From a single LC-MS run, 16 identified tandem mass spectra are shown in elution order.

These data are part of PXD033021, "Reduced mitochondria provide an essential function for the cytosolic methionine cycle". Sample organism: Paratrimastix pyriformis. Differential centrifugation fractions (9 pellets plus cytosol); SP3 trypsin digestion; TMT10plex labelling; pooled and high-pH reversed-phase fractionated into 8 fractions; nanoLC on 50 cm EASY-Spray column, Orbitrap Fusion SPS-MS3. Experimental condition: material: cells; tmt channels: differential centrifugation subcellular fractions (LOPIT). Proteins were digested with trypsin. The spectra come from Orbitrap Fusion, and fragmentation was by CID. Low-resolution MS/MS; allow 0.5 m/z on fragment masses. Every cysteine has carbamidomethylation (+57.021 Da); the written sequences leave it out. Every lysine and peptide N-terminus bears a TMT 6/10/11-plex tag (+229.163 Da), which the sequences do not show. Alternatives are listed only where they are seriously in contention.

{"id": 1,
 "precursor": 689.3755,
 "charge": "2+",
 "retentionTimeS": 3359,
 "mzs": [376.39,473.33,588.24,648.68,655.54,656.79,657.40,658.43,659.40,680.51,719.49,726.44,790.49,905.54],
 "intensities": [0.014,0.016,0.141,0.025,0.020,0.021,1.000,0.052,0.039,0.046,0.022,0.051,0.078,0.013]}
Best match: NEDAPM[Oxidation]VK
Estimated confidence: almost certain, 99%
Calculated monoisotopic mass: 1376.7375 Da; Share of listed intensity explained: 24%; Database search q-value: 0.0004; Protein match: V-type proton ATPase subunit C (PAPYR_2569, A0ABQ8USQ3); Neutral mass: 1376.736 Da
Peaks accounted for:
m/z 376.39: y1
m/z 473.33: b2
m/z 588.24: b3
m/z 659.40: b4
m/z 680.51: precursor-H2O++
m/z 719.49: y4
m/z 790.49: y5
m/z 905.54: y6

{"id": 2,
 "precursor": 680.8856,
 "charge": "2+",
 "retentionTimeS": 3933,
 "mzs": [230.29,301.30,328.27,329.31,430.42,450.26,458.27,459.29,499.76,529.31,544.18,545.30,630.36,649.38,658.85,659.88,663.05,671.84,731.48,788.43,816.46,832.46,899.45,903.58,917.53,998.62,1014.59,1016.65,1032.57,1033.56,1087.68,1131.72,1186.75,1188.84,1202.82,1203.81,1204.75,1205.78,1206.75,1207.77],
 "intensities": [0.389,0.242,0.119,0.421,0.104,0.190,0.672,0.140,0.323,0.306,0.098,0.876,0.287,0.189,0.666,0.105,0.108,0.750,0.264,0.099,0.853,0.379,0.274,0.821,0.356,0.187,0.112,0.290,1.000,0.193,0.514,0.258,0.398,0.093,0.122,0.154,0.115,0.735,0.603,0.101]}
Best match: VEATGETVAVR
Estimated confidence: almost certain, 99%
Calculated monoisotopic mass: 1359.7561 Da; Share of listed intensity explained: 69%; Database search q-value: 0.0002; Protein match: U4/U6.U5 tri-snRNP-associated protein 1 (PAPYR_5853, A0ABQ8UGU2); Neutral mass: 1359.757 Da
Peaks accounted for:
m/z 301.30: a1
m/z 328.27: y3-NH3
m/z 329.31: b1
m/z 430.42: a2
m/z 458.27: b2
m/z 459.29: b2 isotope
m/z 529.31: b3
m/z 545.30: y5
m/z 630.36: b4
m/z 671.84: precursor-H2O++
m/z 731.48: y7
m/z 788.43: a6
m/z 816.46: b6
m/z 832.46: y8
m/z 899.45: b7-H2O
m/z 903.58: y9
m/z 917.53: b7
m/z 998.62: b8-H2O
m/z 1014.59: y10-H2O
m/z 1016.65: b8
m/z 1032.57: y10
m/z 1033.56: y10 isotope
m/z 1087.68: b9
m/z 1186.75: b10

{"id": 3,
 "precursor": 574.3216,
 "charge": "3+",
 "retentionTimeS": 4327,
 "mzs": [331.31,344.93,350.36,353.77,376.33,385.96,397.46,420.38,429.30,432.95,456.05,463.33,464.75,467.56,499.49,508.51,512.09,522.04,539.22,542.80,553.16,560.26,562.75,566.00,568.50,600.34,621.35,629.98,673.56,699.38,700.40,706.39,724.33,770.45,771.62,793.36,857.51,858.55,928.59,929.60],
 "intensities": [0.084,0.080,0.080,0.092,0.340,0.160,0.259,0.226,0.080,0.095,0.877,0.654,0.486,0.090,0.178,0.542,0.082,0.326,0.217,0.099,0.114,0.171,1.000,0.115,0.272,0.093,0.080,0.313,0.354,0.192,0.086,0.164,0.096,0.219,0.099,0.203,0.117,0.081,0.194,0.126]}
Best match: EQLVASASQDSK
Estimated confidence: almost certain, 99%
Calculated monoisotopic mass: 1719.9409 Da; Share of listed intensity explained: 72%; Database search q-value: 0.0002; Protein match: Cleavage stimulation factor 50 kDa subunit (PAPYR_5772, A0ABQ8UK13); Neutral mass: 1719.943 Da
Peaks accounted for:
m/z 331.31: a1
m/z 344.93: y4-H2O++
m/z 353.77: y4++
m/z 376.33: y1
m/z 397.46: y5++
m/z 420.38: b6-H2O++
m/z 429.30: b6++
m/z 432.95: y6++
m/z 456.05: b7-H2O++
m/z 463.33: y2
m/z 464.75: b7++
m/z 499.49: b8-H2O++
m/z 508.51: b8++
m/z 512.09: y8++
m/z 568.50: precursor-H2O+++
m/z 600.34: b3
m/z 629.98: b10++
m/z 673.56: b11++
m/z 699.38: b4
m/z 700.40: b4 isotope
m/z 706.39: y4
m/z 770.45: b5
m/z 771.62: b5 isotope
m/z 793.36: y5
m/z 857.51: b6
m/z 858.55: b6 isotope
m/z 928.59: b7
m/z 929.60: b7 isotope

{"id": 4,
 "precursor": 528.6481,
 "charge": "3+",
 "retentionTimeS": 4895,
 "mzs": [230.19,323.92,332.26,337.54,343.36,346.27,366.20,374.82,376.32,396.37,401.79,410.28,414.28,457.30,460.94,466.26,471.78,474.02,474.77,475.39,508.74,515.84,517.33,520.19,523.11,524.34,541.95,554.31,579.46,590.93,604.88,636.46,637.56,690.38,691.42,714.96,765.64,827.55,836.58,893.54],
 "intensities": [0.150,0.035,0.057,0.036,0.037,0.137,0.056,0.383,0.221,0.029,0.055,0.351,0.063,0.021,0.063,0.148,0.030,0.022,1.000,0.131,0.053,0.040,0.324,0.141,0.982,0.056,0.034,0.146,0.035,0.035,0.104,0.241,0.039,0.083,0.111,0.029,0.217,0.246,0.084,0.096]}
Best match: LPNHGAEIFK
Estimated confidence: almost certain, 99%
Calculated monoisotopic mass: 1582.9237 Da; Share of listed intensity explained: 52%; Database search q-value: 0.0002; Protein match: Pyruvate:ferredoxin oxidoreductase (PAPYR_7937, A0ABQ8UEB4); Neutral mass: 1582.922 Da
Peaks accounted for:
m/z 343.36: b1
m/z 346.27: b4++
m/z 374.82: b5++
m/z 376.32: y1
m/z 410.28: b6++
m/z 474.77: b7++
m/z 515.84: y7++
m/z 554.31: b3
m/z 604.88: b9++
m/z 636.46: y3
m/z 637.56: y3 isotope
m/z 691.42: b4
m/z 765.64: y4
m/z 836.58: y5
m/z 893.54: y6

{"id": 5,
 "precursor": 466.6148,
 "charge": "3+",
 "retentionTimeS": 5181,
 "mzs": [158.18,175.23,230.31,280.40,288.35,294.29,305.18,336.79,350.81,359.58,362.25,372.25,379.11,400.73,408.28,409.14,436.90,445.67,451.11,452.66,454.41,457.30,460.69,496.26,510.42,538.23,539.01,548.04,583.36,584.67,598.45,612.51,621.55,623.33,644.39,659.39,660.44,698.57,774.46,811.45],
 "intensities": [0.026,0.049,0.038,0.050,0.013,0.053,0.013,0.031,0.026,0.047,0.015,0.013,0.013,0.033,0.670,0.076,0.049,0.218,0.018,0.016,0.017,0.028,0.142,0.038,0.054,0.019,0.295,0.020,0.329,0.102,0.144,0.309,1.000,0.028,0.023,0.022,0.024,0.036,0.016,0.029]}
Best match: KLDGFGFR
Estimated confidence: almost certain, 99%
Calculated monoisotopic mass: 1396.8233 Da; Share of listed intensity explained: 50%; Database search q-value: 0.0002; Protein match: Long-chain primary alcohol dehydrogenase AdhA (PAPYR_3614, A0ABQ8UM26); Neutral mass: 1396.823 Da
Peaks accounted for:
m/z 158.18: y1-NH3
m/z 175.23: y1
m/z 294.29: b1++
m/z 350.81: b2++
m/z 408.28: b3++
m/z 436.90: b4++
m/z 460.69: precursor-H2O+++
m/z 510.42: b5++
m/z 539.01: b6++
m/z 583.36: y5
m/z 612.51: b7++
m/z 698.57: y6
m/z 811.45: y7

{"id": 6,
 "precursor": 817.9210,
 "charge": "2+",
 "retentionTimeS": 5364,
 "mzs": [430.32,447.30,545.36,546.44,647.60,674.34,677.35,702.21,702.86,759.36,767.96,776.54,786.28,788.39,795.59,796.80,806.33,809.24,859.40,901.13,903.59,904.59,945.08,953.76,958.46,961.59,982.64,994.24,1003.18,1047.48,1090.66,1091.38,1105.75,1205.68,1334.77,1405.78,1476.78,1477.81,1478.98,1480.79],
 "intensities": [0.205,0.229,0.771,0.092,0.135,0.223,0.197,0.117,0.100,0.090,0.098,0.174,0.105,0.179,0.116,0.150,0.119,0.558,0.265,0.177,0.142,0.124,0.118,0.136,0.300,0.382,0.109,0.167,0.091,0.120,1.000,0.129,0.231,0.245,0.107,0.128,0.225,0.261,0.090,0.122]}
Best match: AEDEGGAVFLNAGR
Estimated confidence: almost certain, 99%
Calculated monoisotopic mass: 1633.8263 Da; Share of listed intensity explained: 61%; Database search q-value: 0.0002; Protein match: Uncharacterized protein (PAPYR_5074, A0ABQ8UJN6); Neutral mass: 1633.827 Da
Peaks accounted for:
m/z 430.32: b2
m/z 545.36: b3
m/z 546.44: b3 isotope
m/z 674.34: b4
m/z 677.35: y6
m/z 776.54: y7
m/z 788.39: b6
m/z 809.24: precursor-H2O++
m/z 859.40: b7
m/z 904.59: y9
m/z 958.46: b8
m/z 961.59: y10
m/z 1090.66: y11
m/z 1105.75: b9
m/z 1205.68: y12
m/z 1334.77: y13

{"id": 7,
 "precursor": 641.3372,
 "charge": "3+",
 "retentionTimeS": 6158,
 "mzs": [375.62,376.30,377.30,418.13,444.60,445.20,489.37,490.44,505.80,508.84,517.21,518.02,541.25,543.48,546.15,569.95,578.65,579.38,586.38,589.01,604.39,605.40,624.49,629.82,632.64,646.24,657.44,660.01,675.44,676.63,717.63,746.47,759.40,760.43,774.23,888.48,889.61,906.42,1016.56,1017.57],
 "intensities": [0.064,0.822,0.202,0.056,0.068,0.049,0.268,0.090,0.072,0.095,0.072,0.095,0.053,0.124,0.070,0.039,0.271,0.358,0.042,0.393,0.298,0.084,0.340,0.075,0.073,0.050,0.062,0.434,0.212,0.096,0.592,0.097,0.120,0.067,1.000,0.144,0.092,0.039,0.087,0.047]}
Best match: DTAELEQCAADLK
Estimated confidence: almost certain, 99%
Calculated monoisotopic mass: 1920.9868 Da; Share of listed intensity explained: 82%; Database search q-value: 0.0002; Protein match: Bromodomain adjacent to zinc finger domain protein 1A (PAPYR_677, A0ABQ8UU62); Neutral mass: 1920.990 Da
Peaks accounted for:
m/z 376.30: y1
m/z 377.30: y1 isotope
m/z 489.37: y2
m/z 490.44: y2 isotope
m/z 508.84: b7++ or y7-H2O++
m/z 517.21: b3
m/z 518.02: y7++
m/z 586.38: y3-H2O
m/z 589.01: b8++
m/z 604.39: y3
m/z 605.40: y3 isotope
m/z 624.49: b9++
m/z 629.82: y9-H2O++
m/z 646.24: b4
m/z 657.44: y4-H2O
m/z 660.01: b10++
m/z 675.44: y4
m/z 676.63: y4 isotope
m/z 717.63: b11++
m/z 746.47: y5
m/z 759.40: b5
m/z 760.43: b5 isotope
m/z 774.23: b12++
m/z 888.48: b6
m/z 889.61: b6 isotope
m/z 906.42: y6
m/z 1016.56: b7

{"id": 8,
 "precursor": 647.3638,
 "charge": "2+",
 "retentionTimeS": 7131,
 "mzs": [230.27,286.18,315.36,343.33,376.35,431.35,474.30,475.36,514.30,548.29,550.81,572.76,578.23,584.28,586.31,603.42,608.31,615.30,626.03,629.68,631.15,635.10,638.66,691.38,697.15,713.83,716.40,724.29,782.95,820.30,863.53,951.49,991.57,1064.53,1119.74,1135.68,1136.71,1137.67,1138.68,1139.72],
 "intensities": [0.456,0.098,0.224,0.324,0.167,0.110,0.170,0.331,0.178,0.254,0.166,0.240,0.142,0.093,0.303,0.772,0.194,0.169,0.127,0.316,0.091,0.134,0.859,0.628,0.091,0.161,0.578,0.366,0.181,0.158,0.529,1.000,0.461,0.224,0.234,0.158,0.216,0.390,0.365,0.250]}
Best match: IMELFQQR
Estimated confidence: almost certain, 99%
Calculated monoisotopic mass: 1292.7114 Da; Share of listed intensity explained: 51%; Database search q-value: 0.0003; Protein match: Phosphopantetheine adenylyltransferase/dephospho-CoA kinase (PAPYR_779, A0ABQ8UV58); Neutral mass: 1292.713 Da
Peaks accounted for:
m/z 286.18: y2-NH3
m/z 315.36: a1
m/z 343.33: b1
m/z 431.35: y3
m/z 474.30: b2
m/z 578.23: y4
m/z 603.42: b3
m/z 638.66: precursor-H2O++
m/z 691.38: y5
m/z 716.40: b4
m/z 863.53: b5
m/z 951.49: y7
m/z 991.57: b6
m/z 1119.74: b7

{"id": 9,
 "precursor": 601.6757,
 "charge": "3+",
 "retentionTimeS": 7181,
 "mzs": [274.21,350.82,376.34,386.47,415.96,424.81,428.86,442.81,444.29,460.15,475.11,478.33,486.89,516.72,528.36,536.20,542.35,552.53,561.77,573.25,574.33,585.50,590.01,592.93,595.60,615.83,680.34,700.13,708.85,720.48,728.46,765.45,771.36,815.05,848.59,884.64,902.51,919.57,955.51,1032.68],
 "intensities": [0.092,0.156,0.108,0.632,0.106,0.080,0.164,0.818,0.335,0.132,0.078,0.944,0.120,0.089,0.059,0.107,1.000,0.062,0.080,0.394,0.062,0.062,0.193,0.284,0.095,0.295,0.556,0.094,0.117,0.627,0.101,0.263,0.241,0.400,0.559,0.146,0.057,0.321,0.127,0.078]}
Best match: HLGYALAQFEGLVR
Estimated confidence: almost certain, 99%
Calculated monoisotopic mass: 1802.0042 Da; Share of listed intensity explained: 86%; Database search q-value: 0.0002; Protein match: Phospholipase B-like (PAPYR_3285, A0ABQ8UTF2); Neutral mass: 1802.005 Da
Peaks accounted for:
m/z 274.21: y2
m/z 350.82: b4++
m/z 386.47: b5++
m/z 415.96: y7-H2O++
m/z 424.81: y7++
m/z 442.81: b6++
m/z 444.29: y4
m/z 460.15: y8++
m/z 478.33: b7++
m/z 516.72: y9++
m/z 542.35: b8++
m/z 552.53: y10++
m/z 573.25: y5
m/z 574.33: y5 isotope
m/z 615.83: b9++
m/z 680.34: b10++
m/z 700.13: b11-H2O++ or b4
m/z 708.85: b11++
m/z 720.48: y6
m/z 765.45: b12++
m/z 771.36: b5
m/z 815.05: b13++
m/z 848.59: y7
m/z 884.64: b6
m/z 902.51: y8-NH3
m/z 919.57: y8
m/z 955.51: b7
m/z 1032.68: y9

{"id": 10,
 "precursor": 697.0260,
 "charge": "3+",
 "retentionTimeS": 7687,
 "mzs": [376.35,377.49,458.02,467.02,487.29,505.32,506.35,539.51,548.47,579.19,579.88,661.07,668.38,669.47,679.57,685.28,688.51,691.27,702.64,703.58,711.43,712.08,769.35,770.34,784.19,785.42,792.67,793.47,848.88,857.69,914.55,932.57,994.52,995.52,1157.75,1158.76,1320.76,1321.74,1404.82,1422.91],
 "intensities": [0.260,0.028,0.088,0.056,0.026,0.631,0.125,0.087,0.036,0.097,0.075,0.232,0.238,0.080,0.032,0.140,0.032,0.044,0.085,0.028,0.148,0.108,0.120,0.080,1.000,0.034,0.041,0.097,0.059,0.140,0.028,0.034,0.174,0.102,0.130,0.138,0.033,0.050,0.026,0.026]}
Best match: MIIDYEYYTYEK
Estimated confidence: almost certain, 99%
Calculated monoisotopic mass: 2088.0531 Da; Share of listed intensity explained: 79%; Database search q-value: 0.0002; Protein match: Clu domain-containing protein (PAPYR_4620, A0ABQ8UJD3); Neutral mass: 2088.056 Da
Peaks accounted for:
m/z 376.35: y1
m/z 377.49: y1 isotope
m/z 467.02: y5++
m/z 487.29: y2-H2O
m/z 505.32: y2
m/z 506.35: y2 isotope
m/z 539.51: y6-H2O++
m/z 548.47: y6++
m/z 579.19: b7++
m/z 661.07: b8++
m/z 668.38: y3
m/z 669.47: y3 isotope
m/z 691.27: precursor-H2O+++
m/z 702.64: b9-H2O++ or b4
m/z 711.43: b9++
m/z 769.35: y4
m/z 784.19: b10-H2O++
m/z 857.69: b11++
m/z 914.55: y5-H2O
m/z 932.57: y5
m/z 994.52: b6
m/z 995.52: b6 isotope
m/z 1157.75: b7
m/z 1320.76: b8

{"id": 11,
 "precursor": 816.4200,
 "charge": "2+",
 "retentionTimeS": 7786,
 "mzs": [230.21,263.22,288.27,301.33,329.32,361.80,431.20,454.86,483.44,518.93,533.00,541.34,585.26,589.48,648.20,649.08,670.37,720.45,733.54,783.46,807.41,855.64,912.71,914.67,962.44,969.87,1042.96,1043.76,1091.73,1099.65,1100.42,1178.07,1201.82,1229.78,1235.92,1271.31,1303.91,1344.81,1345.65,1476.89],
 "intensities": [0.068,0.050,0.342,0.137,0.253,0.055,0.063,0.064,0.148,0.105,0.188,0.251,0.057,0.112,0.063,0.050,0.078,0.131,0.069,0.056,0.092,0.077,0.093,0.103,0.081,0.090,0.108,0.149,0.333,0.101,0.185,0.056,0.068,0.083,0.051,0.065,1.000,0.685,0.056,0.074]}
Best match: VPDELMWEDLR
Estimated confidence: almost certain, 99%
Calculated monoisotopic mass: 1630.8228 Da; Share of listed intensity explained: 65%; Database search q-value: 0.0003; Protein match: UDP-glucose 6-dehydrogenase (PAPYR_8989, A0ABQ8U9G9); Neutral mass: 1630.825 Da
Peaks accounted for:
m/z 288.27: y2
m/z 301.33: a1
m/z 329.32: b1
m/z 541.34: b3
m/z 670.37: b4
m/z 783.46: b5
m/z 807.41: precursor-H2O++
m/z 914.67: b6
m/z 962.44: y7
m/z 1091.73: y8
m/z 1100.42: b7
m/z 1201.82: a8
m/z 1229.78: b8
m/z 1303.91: y10
m/z 1344.81: b9
m/z 1345.65: b9 isotope

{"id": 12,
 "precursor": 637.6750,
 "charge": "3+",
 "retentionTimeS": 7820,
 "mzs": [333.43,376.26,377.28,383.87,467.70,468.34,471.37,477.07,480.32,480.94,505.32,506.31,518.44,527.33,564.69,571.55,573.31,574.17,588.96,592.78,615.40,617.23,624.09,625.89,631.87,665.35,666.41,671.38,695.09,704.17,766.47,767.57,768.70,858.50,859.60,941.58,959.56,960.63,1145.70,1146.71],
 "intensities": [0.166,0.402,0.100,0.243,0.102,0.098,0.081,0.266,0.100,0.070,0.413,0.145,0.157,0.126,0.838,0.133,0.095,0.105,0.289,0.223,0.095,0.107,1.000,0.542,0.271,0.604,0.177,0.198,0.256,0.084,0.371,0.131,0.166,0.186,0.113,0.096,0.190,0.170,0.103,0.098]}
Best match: VWETLTWTCEK
Estimated confidence: almost certain, 99%
Calculated monoisotopic mass: 1910.0014 Da; Share of listed intensity explained: 67%; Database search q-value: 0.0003; Protein match: Aladin (PAPYR_3242, A0ABQ8UN41); Neutral mass: 1910.003 Da
Peaks accounted for:
m/z 333.43: y3++
m/z 376.26: y1
m/z 377.28: y1 isotope
m/z 383.87: y4++
m/z 467.70: y5-H2O++
m/z 471.37: b6-H2O++
m/z 477.07: y5++
m/z 480.32: b6++
m/z 505.32: y2
m/z 506.31: y2 isotope
m/z 518.44: y6-H2O++
m/z 527.33: y6++
m/z 573.31: b7++
m/z 624.09: b8++
m/z 631.87: precursor-H2O+++
m/z 665.35: y3
m/z 666.41: y3 isotope
m/z 695.09: b9-H2O++
m/z 704.17: b9++
m/z 766.47: y4
m/z 767.57: y4 isotope
m/z 768.70: b10++
m/z 858.50: b5
m/z 859.60: b5 isotope
m/z 941.58: b6-H2O
m/z 959.56: b6
m/z 1145.70: b7

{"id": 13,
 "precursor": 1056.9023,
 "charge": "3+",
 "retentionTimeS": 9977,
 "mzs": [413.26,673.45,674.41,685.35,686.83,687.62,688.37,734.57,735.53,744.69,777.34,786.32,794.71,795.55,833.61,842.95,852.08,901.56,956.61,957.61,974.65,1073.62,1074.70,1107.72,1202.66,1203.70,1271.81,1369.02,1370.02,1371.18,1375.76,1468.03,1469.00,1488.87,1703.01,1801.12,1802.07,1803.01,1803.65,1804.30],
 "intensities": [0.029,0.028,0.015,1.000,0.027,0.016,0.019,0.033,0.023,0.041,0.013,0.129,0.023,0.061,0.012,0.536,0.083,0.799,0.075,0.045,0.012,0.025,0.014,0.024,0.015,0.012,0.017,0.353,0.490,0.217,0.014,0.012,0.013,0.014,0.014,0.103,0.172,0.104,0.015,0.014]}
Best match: VNDEEGTVEGDITLVPPFAPWPVTK
Estimated confidence: highly likely, 90%
Calculated monoisotopic mass: 3167.6796 Da; Share of listed intensity explained: 38%; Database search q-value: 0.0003; Protein match: protein-tyrosine-phosphatase (PAPYR_3754, A0ABQ8URQ5); Neutral mass: 3167.685 Da
Peaks accounted for:
m/z 673.45: y4
m/z 674.41: y4 isotope
m/z 685.35: y10++
m/z 734.57: y11++
m/z 744.69: b12++
m/z 786.32: b13-H2O++
m/z 1073.62: b8
m/z 1074.70: b8 isotope
m/z 1202.66: b9
m/z 1203.70: b9 isotope
m/z 1271.81: y9
m/z 1369.02: y10
m/z 1801.12: b15

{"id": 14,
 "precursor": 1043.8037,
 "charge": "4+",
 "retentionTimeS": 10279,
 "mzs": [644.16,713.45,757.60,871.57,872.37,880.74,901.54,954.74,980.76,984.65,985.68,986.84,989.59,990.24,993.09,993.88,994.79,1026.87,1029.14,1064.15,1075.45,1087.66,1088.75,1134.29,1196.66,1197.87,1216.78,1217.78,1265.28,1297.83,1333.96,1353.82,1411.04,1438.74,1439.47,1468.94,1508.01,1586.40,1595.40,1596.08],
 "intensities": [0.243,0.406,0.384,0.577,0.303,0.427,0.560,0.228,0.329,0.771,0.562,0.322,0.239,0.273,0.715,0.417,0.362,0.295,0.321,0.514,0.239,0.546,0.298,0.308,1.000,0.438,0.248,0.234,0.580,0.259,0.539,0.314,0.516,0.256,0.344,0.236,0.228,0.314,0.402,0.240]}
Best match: ISTLINLPDTPLHDFALGLETNVDHEWSTPLNTIR
Estimated confidence: highly likely, 90%
Calculated monoisotopic mass: 4171.1793 Da; Share of listed intensity explained: 53%; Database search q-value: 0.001; Protein match: Uncharacterized protein (PAPYR_2234, A0ABQ8URQ0); Neutral mass: 4171.186 Da
Peaks accounted for:
m/z 713.45: y6
m/z 757.60: b5
m/z 871.57: b6
m/z 872.37: b6 isotope
m/z 880.74: b14++
m/z 901.54: y8
m/z 984.65: b7
m/z 985.68: b7 isotope
m/z 989.59: b16++
m/z 993.09: y26+++
m/z 1087.66: y9
m/z 1088.75: y9 isotope
m/z 1196.66: b9
m/z 1216.78: y10
m/z 1217.78: y10 isotope
m/z 1297.83: b10
m/z 1353.82: y11
m/z 1468.94: y12
m/z 1508.01: b12

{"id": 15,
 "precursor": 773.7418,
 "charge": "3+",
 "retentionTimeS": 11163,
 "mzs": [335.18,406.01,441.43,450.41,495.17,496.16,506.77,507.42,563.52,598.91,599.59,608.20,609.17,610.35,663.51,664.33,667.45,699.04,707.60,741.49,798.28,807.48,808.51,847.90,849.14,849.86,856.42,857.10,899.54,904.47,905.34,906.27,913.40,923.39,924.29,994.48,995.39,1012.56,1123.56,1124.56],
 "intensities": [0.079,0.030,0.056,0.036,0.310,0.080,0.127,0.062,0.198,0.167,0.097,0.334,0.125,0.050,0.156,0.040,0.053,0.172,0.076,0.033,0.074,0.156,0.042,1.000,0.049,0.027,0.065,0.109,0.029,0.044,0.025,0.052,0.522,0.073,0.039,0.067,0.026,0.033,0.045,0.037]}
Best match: LAPVMSALLAEADTVICCR
Estimated confidence: almost certain, 99%
Calculated monoisotopic mass: 2318.1999 Da; Share of listed intensity explained: 56%; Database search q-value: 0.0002; Protein match: Phospholipid-transporting ATPase (PAPYR_2665, A0ABQ8URX3); Neutral mass: 2318.204 Da
Peaks accounted for:
m/z 335.18: y2
m/z 495.17: y3
m/z 496.16: y3 isotope
m/z 506.77: b8++
m/z 563.52: b9++
m/z 598.91: b10++
m/z 608.20: y4
m/z 609.17: y4 isotope
m/z 663.51: b11++
m/z 699.04: b12++
m/z 741.49: b5
m/z 856.42: b15++
m/z 899.54: b7
m/z 906.27: y7-NH3
m/z 913.40: b16++
m/z 923.39: y7
m/z 924.29: y7 isotope
m/z 1012.56: b8
m/z 1123.56: y9
m/z 1124.56: y9 isotope

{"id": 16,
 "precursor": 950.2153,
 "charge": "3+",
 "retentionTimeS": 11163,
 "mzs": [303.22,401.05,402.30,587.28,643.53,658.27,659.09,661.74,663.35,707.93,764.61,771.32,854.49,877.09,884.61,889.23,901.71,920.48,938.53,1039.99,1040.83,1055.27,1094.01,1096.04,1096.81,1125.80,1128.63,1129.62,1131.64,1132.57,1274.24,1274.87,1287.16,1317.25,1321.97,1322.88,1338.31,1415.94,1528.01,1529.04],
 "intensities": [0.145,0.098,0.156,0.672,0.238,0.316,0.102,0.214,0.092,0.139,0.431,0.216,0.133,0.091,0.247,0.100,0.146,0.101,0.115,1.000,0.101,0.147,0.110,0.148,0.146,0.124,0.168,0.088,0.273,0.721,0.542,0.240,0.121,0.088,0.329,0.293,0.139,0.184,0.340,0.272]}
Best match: LAIQNDLMGTQLPVLQLLAGQVGAR
Estimated confidence: highly likely, 90%
Calculated monoisotopic mass: 2847.6207 Da; Share of listed intensity explained: 61%; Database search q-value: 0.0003; Protein match: Vacuolar protein sorting-associated protein 13a (PAPYR_9288, A0ABQ8UEC9); Neutral mass: 2847.624 Da
Peaks accounted for:
m/z 303.22: y3
m/z 402.30: y4
m/z 587.28: y6
m/z 658.27: y7
m/z 659.09: y7 isotope
m/z 661.74: y13++
m/z 707.93: b11++
m/z 764.61: b12++
m/z 771.32: y8
m/z 884.61: y9 or b6
m/z 1039.99: b17++
m/z 1096.04: b18++
m/z 1125.80: y11
m/z 1128.63: b8
m/z 1129.62: b8 isotope
m/z 1131.64: b19++
m/z 1321.97: y13
m/z 1322.88: y13 isotope
m/z 1528.01: b12
m/z 1529.04: b12 isotope